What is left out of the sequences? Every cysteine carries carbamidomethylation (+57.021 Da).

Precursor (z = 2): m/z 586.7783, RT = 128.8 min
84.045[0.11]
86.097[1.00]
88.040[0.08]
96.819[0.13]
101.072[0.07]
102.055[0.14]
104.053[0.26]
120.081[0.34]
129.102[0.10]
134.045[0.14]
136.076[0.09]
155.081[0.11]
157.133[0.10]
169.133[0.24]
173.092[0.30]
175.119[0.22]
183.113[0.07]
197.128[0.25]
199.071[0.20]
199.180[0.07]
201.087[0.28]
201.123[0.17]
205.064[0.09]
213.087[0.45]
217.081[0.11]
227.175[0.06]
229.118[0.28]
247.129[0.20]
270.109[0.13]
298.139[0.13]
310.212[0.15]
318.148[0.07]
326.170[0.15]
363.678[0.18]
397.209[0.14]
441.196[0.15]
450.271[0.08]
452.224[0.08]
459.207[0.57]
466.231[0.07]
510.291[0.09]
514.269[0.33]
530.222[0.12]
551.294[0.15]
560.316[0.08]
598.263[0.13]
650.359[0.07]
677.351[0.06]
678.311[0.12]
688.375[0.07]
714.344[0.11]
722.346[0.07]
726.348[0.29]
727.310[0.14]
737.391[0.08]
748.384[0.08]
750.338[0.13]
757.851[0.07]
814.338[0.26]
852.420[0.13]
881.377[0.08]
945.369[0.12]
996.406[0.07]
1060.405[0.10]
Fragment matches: [(134.05, "y1 +D"), (247.13, "y2 +L"), (459.21, "y4 +PD"), (201.09, "b2 +AE"), (298.14, "b3 +P"), (397.21, "b4 +V"), (510.29, "b5 +L"), (714.34, "b7 +GM[Oxidation]"), (229.12, "y2-H2O"), (441.20, "y4-H2O"), (173.09, "a2"), (310.21, "PVL internal"), (318.15, "LGM[Oxidation] internal"), (326.17, "EPV internal"), (514.27, "PVLGM[Oxidation] internal"), (84.05, "E-H2O immonium"), (86.10, "L/I immonium"), (88.04, "D immonium"), (102.06, "E immonium"), (104.05, "M immonium")]
Peptide candidates: {"AEPVLGM[Oxidation]PDLD": 0.99}
Chemical formula: C50H81N11O19S; Theoretical neutral mass: 1171.5431 Da; Error: -0.9 ppm; Precursor neutral mass: 1171.542 Da; Order not shown by the fragments: A1-E2, G6-M7, P8-D9

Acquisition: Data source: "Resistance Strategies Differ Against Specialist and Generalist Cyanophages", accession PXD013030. Sample conditions: organism: Synechococcus; treatment: uninfected. For digestion, trypsin was used. Which instrument and fragmentation? Q Exactive and HCD.